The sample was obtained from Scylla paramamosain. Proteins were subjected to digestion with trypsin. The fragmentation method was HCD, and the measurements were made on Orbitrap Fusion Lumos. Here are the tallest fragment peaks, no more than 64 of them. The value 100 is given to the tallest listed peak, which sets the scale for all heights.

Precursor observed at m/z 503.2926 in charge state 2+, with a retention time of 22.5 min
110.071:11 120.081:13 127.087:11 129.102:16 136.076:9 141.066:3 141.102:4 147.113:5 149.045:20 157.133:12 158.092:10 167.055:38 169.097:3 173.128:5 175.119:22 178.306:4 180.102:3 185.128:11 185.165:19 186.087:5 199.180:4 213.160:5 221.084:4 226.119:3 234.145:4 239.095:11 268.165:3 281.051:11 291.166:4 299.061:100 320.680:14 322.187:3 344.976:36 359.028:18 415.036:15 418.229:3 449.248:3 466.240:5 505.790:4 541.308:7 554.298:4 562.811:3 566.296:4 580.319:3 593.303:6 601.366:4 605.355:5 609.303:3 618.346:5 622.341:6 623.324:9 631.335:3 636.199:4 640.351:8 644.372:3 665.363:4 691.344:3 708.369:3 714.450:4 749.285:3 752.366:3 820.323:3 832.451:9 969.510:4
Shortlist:
1. LALVM(+15.99)K(+43.01)SGK - low
Precursor neutral mass: 1004.571 Da
Explained peaks:
147.11: y1
291.17: y3
609.30: y5
708.37: y6
185.13: b2
129.10: y1-H2O
644.37: y6-CH4SO
691.34: y6-NH3
157.13: a2